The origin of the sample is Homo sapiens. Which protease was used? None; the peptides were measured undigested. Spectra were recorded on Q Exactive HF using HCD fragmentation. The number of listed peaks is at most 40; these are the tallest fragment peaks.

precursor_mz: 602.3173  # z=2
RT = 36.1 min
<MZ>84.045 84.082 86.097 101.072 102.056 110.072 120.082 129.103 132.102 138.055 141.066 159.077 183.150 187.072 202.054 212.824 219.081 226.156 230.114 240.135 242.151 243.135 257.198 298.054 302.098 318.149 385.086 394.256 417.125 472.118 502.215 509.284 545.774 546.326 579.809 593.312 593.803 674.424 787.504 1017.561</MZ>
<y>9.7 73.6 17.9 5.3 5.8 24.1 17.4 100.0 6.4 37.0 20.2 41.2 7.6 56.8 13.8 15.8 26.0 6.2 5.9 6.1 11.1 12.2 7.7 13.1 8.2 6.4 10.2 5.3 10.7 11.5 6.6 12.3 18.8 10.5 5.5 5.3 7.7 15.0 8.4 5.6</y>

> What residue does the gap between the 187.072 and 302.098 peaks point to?
The gap comes to 115.026. The residue that fits is aspartate (D), residue mass 115.027.

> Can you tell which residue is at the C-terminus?
L/I = leucine or isoleucine.

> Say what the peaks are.
132.102: y1+, 546.326: y5+, 674.424: y6+, 787.504: y7+, 394.256: y7++, 1017.561: y9+, 509.284: y9++, 187.072: b2+, 302.098: b3+, 417.125: b4+, 242.151: y2-H2O+, 243.135: y2-NH3+, 159.077: a2+, 593.312: precursor-H2O++, 593.803: precursor-NH3++, 84.045: E-H2O immonium, 84.082: K-NH3 immonium, 86.097: L/I immonium, 101.072: Q immonium, 102.056: E immonium

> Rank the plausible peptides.
GEDDLKKGTQL
Confidence in the match: 99%